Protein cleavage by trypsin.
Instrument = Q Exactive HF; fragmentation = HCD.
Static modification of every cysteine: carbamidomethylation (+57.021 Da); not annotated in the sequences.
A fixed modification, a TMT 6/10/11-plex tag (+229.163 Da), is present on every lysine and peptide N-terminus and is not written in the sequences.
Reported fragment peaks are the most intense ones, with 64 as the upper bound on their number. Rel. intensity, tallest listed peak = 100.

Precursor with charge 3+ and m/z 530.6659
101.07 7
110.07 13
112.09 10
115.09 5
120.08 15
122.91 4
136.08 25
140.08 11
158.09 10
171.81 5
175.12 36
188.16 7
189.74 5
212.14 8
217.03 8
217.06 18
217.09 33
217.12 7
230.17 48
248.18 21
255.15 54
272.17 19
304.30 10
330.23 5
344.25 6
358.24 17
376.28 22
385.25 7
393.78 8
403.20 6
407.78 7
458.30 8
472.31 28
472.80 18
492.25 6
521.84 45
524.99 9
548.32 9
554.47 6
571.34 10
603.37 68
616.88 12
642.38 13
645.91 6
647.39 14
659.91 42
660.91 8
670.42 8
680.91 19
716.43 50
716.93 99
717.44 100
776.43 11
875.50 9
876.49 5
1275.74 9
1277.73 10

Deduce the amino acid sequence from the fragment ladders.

The precursor sits at m/z 530.6659 with charge 3+, so the neutral mass is 1588.976 Da.

Beginning at water plus a proton (19.018), read the y ions from the C-terminus:
y1 175.12: +156.10 = R
y2 272.17: +97.05 = P
y3 385.25: +113.08 = L/I
y4 548.32: +163.07 = Y
y5 647.39: +99.07 = V
y6 776.43: +129.04 = E
y7 875.50: +99.07 = V
From the final y ion to the whole peptide (MH+): 714.48 = a gap, perhaps K(+229.16) + Q, after taking off the terminal +229.16

These singly charged ions give only part of the sequence: {714.48}VEVYLPR. Mass does not tell L from I, so L stands for either.

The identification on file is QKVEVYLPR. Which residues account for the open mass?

The gap of 714.48 is (tmt)-QK(tmt), calculated 714.479.
Peptide mass: 1588.971 Da (calculated).

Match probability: 99%
Matched peaks:
101.07: imm(Q)
112.09: imm(R-NH3)
136.08: imm(Y)
158.09: y1-NH3
175.12: y1
230.17: tag ion
255.15: y2-NH3
272.17: y2
330.23: a1
385.25: y3
407.78: b3^2+
472.31: b4^2+
521.84: b5^2+
524.99: prec-NH3^3+
548.32: y4
603.37: b6^2+
616.88: y8^2+
647.39: y5
659.91: b7^2+
776.43: y6
875.50: y7